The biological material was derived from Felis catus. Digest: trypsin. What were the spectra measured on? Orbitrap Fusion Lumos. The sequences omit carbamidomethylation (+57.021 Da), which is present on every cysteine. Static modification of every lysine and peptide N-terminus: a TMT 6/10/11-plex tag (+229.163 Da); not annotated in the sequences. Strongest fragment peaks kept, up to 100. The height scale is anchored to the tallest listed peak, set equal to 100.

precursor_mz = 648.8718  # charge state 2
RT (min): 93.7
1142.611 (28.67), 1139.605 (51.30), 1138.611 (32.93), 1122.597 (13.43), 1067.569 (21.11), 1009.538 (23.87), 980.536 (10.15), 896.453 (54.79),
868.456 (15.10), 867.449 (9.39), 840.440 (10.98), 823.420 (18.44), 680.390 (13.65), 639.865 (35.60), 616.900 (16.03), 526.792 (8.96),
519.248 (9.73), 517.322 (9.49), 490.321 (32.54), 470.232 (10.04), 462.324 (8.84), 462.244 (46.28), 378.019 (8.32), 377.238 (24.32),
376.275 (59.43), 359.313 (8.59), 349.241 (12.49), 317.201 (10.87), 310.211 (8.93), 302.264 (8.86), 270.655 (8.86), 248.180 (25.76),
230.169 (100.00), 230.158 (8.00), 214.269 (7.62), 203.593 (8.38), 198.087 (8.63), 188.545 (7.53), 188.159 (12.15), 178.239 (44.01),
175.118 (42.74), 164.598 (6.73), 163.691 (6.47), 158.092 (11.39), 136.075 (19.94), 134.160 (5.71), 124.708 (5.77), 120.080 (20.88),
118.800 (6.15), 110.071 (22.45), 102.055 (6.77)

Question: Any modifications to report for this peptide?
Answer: No.

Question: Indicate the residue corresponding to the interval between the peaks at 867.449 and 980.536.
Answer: It works out to 113.087, which fits leucine or isoleucine (L/I) (residue mass 113.084).

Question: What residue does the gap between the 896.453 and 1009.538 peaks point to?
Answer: Between the peaks lies a gap of 113.085, matching leucine or isoleucine (L/I), for which the residue mass is 113.084.

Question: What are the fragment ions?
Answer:
imm E 102.06
imm Y 136.08
y1-NH3 158.09
y1 175.12
cleaved tag 230.17
b1 317.20
b3 517.32
prec-H2O^2 639.87
y7 867.45
a6 868.46
b6 896.45
y8 980.54
b7 1009.54

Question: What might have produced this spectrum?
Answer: SLSYSEILR (firm)

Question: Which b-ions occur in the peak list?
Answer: b1, b3, b6 and b7.

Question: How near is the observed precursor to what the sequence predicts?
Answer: Compared with the calculated m/z (648.8717), the error amounts to +0.2 ppm.

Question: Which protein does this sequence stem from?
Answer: Engulfment and cell motility 2 (ELMO2, A0ABI7YMN1), residues 543 to 551.

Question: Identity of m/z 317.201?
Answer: Identity of m/z 317.201: b1 - the first residue (S), charge 1+.